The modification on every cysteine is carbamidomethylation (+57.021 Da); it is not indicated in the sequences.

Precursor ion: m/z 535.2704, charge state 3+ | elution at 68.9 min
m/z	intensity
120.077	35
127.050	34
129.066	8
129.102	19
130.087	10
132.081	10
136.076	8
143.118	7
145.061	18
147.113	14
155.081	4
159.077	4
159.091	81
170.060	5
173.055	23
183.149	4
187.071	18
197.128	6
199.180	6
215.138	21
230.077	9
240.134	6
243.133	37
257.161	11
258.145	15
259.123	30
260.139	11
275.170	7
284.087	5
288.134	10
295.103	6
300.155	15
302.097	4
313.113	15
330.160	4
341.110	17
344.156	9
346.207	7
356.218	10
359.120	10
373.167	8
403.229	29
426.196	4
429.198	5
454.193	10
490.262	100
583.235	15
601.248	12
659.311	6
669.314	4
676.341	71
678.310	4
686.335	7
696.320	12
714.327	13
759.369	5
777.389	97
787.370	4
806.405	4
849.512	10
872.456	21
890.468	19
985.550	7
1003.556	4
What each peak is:
147.113: y1
275.170: y2
346.207: y3
403.229: y4
490.262: y5
676.341: y6
777.389: y7
890.468: y8
1003.556: y9
173.055: b2
230.077: b3
359.120: b4
601.248: b6
714.327: b7
129.102: y1-H2O
130.087: y1-NH3
257.161: y2-H2O
258.145: y2-NH3
659.311: y6-NH3
330.160: y6-NH3^2
872.456: y8-H2O
985.550: y9-H2O
341.110: b4-H2O
454.193: b5-H2O
583.235: b6-H2O
696.320: b7-H2O
145.061: a2
686.335: a7
129.066: int(GA)
159.077: int(GE-CO)
187.071: int(GE)
197.128: int(LT-H2O)
215.138: int(LT)
243.133: int(EL)
260.139: int(TW-CO)
284.087: int(DGE-H2O)
288.134: int(TW)
300.155: int(GEL)
302.097: int(DGE)
344.156: int(SGAQ)
356.218: int(LEL)
429.198: int(GELE)
159.091: imm. W
ID: GDGELELLTWSGAQK (secure)
Formula: C70H110N18O25
Theoretical neutral mass: 1602.7890 Da
Mass error: +0.3 ppm
Bonds covered: 12 of 14
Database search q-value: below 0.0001
Protein match: Bulb-type lectin domain-containing protein (SMACR_02332, A0A8S8ZYW3)
Location: 190-204
Organism: Sordaria macrospora
Measured neutral mass: 1602.789 Da

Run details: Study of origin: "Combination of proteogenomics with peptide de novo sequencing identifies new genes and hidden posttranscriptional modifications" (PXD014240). Sample organism: Sordaria macrospora. The sample: strain: R19027 (wild type); genotype: wild type; genome: PRJNA391581; material: mycelium; time: 7 days; medium: BMM liquid medium; method: trypsin digestion, pH 8. The peptides result from digestion with trypsin.